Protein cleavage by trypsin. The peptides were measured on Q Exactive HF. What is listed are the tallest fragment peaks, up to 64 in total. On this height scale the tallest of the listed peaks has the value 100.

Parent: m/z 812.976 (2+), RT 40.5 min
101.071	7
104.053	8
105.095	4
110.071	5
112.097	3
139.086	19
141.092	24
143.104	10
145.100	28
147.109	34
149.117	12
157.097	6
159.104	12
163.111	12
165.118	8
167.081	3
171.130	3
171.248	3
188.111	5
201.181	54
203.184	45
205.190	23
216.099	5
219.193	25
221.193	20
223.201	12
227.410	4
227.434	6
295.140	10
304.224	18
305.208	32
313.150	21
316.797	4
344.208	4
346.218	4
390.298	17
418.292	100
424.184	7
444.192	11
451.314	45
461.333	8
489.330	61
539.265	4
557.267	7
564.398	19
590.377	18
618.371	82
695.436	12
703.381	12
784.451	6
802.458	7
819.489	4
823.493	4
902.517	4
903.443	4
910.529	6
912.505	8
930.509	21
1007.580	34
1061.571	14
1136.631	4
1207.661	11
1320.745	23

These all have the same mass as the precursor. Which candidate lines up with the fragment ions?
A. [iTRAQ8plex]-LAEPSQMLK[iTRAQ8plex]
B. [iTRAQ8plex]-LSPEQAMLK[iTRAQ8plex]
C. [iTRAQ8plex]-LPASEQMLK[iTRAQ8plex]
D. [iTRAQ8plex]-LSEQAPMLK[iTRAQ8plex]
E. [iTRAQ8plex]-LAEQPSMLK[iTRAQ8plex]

Answer: A ([iTRAQ8plex]-LAEPSQMLK[iTRAQ8plex]).

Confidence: 99%
Assignments: Q immonium (101.071) | M immonium (104.053) | internal-PSQ-H2O (295.140) | intact tag (305.208) | internal-PSQ (313.150) | a1 (390.298) | b1 (418.292) | y1 (451.314) | a2 (461.333) | b2 (489.330) | internal-PSQML (557.267) | y2 (564.398) | a3 (590.377) | b3 (618.371) | y3 (695.436) | b5-H2O (784.451) | b5 (802.458) | y4 (823.493) | a6 (902.517) | y5 (910.529) | b6-H2O (912.505) | b6 (930.509) | y6 (1007.580) | y7 (1136.631) | y8 (1207.661)